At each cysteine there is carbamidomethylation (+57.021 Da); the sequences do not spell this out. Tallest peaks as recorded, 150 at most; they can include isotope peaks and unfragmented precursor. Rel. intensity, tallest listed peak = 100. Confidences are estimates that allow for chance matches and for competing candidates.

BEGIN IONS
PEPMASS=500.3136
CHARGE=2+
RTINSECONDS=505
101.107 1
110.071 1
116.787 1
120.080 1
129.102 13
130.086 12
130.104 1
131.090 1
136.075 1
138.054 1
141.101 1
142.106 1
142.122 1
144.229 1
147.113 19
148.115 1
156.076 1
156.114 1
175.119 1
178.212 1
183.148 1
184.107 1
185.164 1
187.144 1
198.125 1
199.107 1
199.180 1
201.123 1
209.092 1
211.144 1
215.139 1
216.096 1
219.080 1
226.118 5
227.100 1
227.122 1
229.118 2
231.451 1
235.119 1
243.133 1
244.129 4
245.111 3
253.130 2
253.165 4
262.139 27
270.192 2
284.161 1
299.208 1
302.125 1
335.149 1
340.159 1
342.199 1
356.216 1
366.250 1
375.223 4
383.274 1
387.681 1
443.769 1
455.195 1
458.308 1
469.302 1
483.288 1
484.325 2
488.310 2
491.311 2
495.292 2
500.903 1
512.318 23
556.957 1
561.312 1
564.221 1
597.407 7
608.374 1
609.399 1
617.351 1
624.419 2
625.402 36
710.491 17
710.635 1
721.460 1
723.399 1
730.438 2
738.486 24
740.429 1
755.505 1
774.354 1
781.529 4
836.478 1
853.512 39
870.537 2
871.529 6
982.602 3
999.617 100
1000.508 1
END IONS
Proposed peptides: {"LRLEIIDK": "about even", "IRLEILDK": "less likely"}
Mass alone cannot separate the I and L versions.
Explained peaks, taking the likeliest candidate: 999.617 = precursor | 853.512 = b7 | 625.402 = b5 | 262.139 = y2 | 738.486 = b6 | 512.318 = b4 | 147.113 = y1 | 710.491 = a6 | 129.102 = y1-H2O | 130.086 = y1-NH3 | 597.407 = a5 | 253.165 = b2-NH3 | 244.129 = y2-H2O | 375.223 = y3 | 245.111 = y2-NH3 | 730.438 = y6 | 488.310 = y4 | 491.311 = precursor-H2O++ | 484.325 = a4 | 270.192 = b2 | 495.292 = b4-NH3 | 229.118 = internal ID | 608.374 = b5-NH3 | 366.250 = b3-NH3 | 101.107 = imm. K | 243.133 = internal LE | 201.123 = internal ID-CO | 356.216 = internal LEI | 215.139 = internal LE-CO | 148.115 = y1 13C | 342.199 = internal IID | 130.104 = y1-H2O 13C | 617.351 = y5 | 721.460 = b6-NH3 | 469.302 = internal LEII | 131.090 = y1-NH3 13C | 443.769 = y7++ | 383.274 = b3 | 836.478 = b7-NH3

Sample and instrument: Proteolysis was carried out with trypsin. Run on Orbitrap Fusion Lumos.